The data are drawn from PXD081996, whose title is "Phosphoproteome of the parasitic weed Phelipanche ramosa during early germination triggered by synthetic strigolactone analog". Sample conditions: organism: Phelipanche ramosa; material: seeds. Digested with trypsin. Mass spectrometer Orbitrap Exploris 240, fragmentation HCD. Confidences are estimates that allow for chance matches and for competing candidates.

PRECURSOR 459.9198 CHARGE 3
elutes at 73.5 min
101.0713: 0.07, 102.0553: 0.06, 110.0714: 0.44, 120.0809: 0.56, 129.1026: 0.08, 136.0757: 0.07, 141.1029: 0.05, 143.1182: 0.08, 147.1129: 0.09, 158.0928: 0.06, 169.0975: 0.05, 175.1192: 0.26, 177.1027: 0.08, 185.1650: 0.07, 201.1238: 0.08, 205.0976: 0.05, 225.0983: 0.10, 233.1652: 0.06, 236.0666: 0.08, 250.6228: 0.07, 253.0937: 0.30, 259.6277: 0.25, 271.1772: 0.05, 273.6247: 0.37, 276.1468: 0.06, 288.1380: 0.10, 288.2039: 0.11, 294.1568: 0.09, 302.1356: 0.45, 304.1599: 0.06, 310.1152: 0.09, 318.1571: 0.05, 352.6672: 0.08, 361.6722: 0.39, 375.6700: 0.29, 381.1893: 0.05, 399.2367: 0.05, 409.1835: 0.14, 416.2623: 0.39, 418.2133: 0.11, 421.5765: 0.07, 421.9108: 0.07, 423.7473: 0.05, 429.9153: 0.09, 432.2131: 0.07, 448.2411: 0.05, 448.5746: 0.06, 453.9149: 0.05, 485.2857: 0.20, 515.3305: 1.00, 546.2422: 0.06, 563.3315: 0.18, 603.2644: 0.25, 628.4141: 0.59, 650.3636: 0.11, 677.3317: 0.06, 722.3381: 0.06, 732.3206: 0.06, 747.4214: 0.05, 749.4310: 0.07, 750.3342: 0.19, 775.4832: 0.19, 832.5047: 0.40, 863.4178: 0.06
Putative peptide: DHGVHGFIVQLR [very high]
Molecular formula: C62H96N20O16; Calculated mass: 1376.7313 Da; Share of listed intensity explained: 75%; Cleavages seen: 11 of 11; Observed mass: 1376.738 Da; Stretches of unproven order: none
Explained peaks: 175.12 -> y1+, 288.20 -> y2+, 416.26 -> y3+, 515.33 -> y4+, 628.41 -> y5+, 775.48 -> y6+, 832.50 -> y7+, 485.29 -> y8++, 563.33 -> y10++, 421.58 -> y11+++, 253.09 -> b2+, 310.12 -> b3+, 409.18 -> b4+, 205.10 -> b4++, 546.24 -> b5+, 273.62 -> b5++, 603.26 -> b6+, 302.14 -> b6++, 750.33 -> b7+, 375.67 -> b7++, 863.42 -> b8+, 432.21 -> b8++, 158.09 -> y1-NH3+, 271.18 -> y2-NH3+, 399.24 -> y3-NH3+, 732.32 -> b7-H2O+, 225.10 -> a2+, 381.19 -> a4+, 722.34 -> a7+, 453.91 -> prec-H2O+++, 294.16 -> int HGV, 101.07 -> imm Q, 110.07 -> imm H, 120.08 -> imm F, 421.91 -> y11+++ M+1